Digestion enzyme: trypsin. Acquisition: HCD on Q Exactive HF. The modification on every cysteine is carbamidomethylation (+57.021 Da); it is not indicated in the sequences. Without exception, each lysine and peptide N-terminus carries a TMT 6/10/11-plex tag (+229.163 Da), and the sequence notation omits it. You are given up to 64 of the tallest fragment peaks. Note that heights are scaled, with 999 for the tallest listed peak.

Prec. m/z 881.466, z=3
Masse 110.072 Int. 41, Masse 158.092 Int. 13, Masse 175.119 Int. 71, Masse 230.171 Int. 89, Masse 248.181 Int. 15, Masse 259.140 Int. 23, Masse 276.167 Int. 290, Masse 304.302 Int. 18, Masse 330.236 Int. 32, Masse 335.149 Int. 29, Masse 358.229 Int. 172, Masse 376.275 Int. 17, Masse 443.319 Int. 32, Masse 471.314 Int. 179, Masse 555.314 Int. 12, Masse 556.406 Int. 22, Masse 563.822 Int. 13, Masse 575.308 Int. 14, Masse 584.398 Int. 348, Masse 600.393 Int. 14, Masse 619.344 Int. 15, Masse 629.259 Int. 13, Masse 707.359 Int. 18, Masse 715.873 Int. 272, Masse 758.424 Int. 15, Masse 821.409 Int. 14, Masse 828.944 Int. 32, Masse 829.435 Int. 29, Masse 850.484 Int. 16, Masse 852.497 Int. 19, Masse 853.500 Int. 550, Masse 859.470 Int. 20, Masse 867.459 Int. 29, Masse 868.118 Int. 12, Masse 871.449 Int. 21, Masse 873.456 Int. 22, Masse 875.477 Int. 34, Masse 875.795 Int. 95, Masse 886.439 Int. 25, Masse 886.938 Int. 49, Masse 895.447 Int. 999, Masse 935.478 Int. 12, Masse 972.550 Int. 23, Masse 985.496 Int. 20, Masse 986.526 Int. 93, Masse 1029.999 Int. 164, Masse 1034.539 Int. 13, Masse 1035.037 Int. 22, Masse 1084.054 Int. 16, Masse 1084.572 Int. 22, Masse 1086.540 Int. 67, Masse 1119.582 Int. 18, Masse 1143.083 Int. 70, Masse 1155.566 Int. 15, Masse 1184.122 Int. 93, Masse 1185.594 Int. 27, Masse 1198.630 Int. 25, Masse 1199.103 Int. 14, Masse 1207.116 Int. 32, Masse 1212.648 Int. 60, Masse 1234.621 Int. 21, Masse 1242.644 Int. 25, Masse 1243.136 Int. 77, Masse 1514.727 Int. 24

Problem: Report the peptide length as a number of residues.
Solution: It contains 22 residues.

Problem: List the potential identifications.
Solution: QILPGDPFDNSSRPSQVVAETR [0.99]

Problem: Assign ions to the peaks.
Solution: 158.09 y1-NH3, 175.12 y1, 230.17 intact tag, 259.14 y2-NH3, 276.17 y2, 330.24 a1, 358.23 b1, 443.32 a2, 471.31 b2, 556.41 a3, 584.40 b3, 629.26 PGDPFD internal, 707.36 y13-NH3++, 715.87 y13++, 853.50 b6, 875.80 p-NH3+++, 886.44 y16-H2O++, 886.94 y16-NH3++, 895.45 y16++, 986.53 y9, 1030.00 y19++, 1034.54 b17++, 1035.04 b17++ isotope, 1086.54 y20++, 1119.58 b19++, 1143.08 y21++, 1184.12 b20++, 1212.65 b9

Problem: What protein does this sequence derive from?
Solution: Elongation factor 2 (Eef2, P05197), residues 818 to 839 (other genes whose proteins hold it: 1).

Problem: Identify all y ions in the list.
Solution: y1, y2, y9, y13, y16, y19, y20 and y21.

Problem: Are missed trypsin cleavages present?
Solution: None present.